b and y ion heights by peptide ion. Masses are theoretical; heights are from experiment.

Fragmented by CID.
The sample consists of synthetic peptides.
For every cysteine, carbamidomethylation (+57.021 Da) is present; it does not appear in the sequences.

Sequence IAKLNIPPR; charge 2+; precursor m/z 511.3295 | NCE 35
-----
175.119; 0.160 [y1+]
185.128; 0.090 [b2+]
213.657; 0.020 [b4++]
270.679; 0.030 [b5++]
272.172; 0.060 [y2+]
298.679; 0.020 [y5++]
313.223; 0.100 [b3+]
327.221; 0.020 [b6++]
355.221; 0.050 [y6++]
369.224; 0.700 [y3+]
375.747; 0.050 [b7++]
419.269; 1.000 [y7++]
424.274; 0.070 [b8++]
426.307; 0.320 [b4+]
454.787; 0.340 [y8++]
482.309; 0.300 [y4+]
540.350; 0.100 [b5+]
596.352; 0.550 [y5+]
653.434; 0.550 [b6+]
709.436; 0.580 [y6+]
750.487; 0.040 [b7+]
837.531; 0.170 [y7+]
847.540; 0.070 [b8+]
908.568; 0.060 [y8+]
-----

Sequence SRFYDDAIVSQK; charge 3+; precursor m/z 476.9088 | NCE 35
-----
231.140; 0.050 [y4++]
275.171; 0.010 [y2+]
287.682; 0.140 [y5++]
323.200; 0.030 [y6++]
362.203; 0.210 [y3+]
380.714; 0.020 [y7++]
392.667; 0.040 [b6++]
428.185; 0.250 [b7++]
461.272; 1.000 [y4+]
484.727; 0.250 [b8++]
534.261; 0.150 [b9++]
554.272; 0.010 [b4+]
574.356; 0.190 [y5+]
577.777; 0.030 [b10++]
593.293; 0.010 [y10++]
641.807; 0.030 [b11++]
645.393; 0.020 [y6+]
669.299; 0.040 [b5+]
784.326; 0.030 [b6+]
855.363; 0.220 [b7+]
968.447; 0.040 [b8+]
-----

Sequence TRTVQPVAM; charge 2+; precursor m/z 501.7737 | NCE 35
-----
150.058; 0.060 [y1+]
221.095; 0.230 [y2+]
258.156; 0.020 [b2+]
342.195; 0.020 [b6++]
391.730; 0.150 [b7++]
417.217; 0.560 [y4+]
427.248; 1.000 [b8++]
458.272; 0.050 [b4+]
545.275; 0.030 [y5+]
586.331; 0.570 [b5+]
745.391; 0.020 [y7+]
782.452; 0.470 [b7+]
853.489; 0.260 [b8+]
-----

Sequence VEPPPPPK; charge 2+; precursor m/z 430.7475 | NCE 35
-----
229.118; 0.310 [b2+]
316.692; 1.000 [y6++]
535.324; 0.010 [y5+]
632.377; 0.610 [y6+]
-----